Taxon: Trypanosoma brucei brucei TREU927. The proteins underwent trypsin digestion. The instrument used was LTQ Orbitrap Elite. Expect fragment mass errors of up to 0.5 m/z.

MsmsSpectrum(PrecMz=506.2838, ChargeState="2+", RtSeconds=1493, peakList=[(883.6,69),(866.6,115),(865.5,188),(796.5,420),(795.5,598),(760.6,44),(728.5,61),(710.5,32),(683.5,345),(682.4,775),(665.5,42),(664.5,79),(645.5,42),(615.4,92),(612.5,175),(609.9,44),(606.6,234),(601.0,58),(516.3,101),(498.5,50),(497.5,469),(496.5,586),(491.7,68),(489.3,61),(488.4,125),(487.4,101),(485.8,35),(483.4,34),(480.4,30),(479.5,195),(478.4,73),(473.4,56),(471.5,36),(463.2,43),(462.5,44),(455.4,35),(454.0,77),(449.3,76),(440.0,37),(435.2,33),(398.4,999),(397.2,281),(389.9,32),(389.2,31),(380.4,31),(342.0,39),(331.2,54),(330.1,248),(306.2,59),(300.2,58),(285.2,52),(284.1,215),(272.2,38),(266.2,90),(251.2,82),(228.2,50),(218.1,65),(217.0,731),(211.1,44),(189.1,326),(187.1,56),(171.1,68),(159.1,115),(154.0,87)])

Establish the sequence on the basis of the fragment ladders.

Neutral mass 1010.553 Da (precursor m/z 506.2838, 2+).

y series read C-terminus first; origin at water plus a proton (19.018):
y2 284.1: +265.1 = a gap that may be H + K/Q (this step gives no order)
y3 397.2: +113.1 = L/I
y4 496.5: +99.3 = V
y5 682.4: +185.9 = W
y6 795.5: +113.1 = L/I
From the last y ion up to MH+: 216.1 = a gap that may be D + T, or E + S (this step gives no order)

b fragments, read from the N-terminus, starting with one proton (1.007):
b2 217.0: +216.0 = a gap that may be D + T, or E + S (this step gives no order)
b3 330.1: +113.1 = L/I
b4 516.3: +186.2 = W
b5 615.4: +99.1 = V
b6 728.5: +113.1 = L/I
b7 865.5: +137.0 = H
MH+ less water exceeds the last b ion by 128.0, corresponding to K/Q

Reading, N- to C-terminus: <216.0>LWVLH(K/Q) (unresolved stretches are given as masses). Leu and Ile weigh the same, so both are written L.

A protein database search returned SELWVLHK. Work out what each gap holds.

The gap of 216.0 is SE, calculated 216.075.
The whole peptide comes to 1010.555 Da, against 1010.553 measured.

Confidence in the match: 99%
Peak assignments: 159.1 = immonium W | 189.1 = a2 | 217.0 = b2 | 266.2 = y2-H2O | 284.1 = y2 | 330.1 = b3 | 397.2 = y3 | 398.4 = y6²⁺ | 496.5 = y4 | 516.3 = b4 | 615.4 = b5 | 682.4 = y5 | 683.5 = y5+i | 710.5 = b6-H2O | 728.5 = b6 | 795.5 = y6 | 865.5 = b7 | 866.6 = b7+i